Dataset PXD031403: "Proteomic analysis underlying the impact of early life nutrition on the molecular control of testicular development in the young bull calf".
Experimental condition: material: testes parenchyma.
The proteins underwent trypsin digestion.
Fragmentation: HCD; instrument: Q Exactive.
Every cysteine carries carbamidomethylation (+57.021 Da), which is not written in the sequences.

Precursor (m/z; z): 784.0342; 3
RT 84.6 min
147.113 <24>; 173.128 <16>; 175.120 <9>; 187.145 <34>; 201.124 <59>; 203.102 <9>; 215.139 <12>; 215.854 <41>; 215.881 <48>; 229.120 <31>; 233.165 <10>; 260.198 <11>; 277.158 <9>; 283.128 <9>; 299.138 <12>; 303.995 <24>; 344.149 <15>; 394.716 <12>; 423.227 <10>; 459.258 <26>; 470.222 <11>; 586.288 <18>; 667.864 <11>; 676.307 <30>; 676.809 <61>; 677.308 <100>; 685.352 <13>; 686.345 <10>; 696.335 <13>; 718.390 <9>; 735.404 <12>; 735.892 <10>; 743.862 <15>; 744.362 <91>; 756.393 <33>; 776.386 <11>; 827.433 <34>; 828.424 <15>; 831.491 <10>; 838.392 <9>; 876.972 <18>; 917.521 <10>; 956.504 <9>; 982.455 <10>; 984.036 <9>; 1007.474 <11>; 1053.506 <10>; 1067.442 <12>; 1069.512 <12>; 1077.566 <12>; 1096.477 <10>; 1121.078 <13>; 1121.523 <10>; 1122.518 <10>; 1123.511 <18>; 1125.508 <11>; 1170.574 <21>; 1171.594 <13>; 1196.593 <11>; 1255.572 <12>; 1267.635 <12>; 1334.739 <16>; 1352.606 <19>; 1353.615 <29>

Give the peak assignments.
147.113 y1, 201.124 a2, 229.120 b2, 344.149 b3, 423.227 y3, 586.288 y4, 685.352 y5, 756.393 y6, 827.433 y7, 1067.442 b9, 1069.512 y9, 1170.574 y10

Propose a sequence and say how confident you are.
  DLDPTNM[Oxidation]TYITNQAAVYFEK [0.99]

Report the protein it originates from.
Stress-induced-phosphoprotein 1 (STIP1, Q3ZBZ8), residues 253 to 272 (other genes whose proteins hold it: 1).

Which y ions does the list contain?
y1, y3, y4, y5, y6, y7, y9 and y10.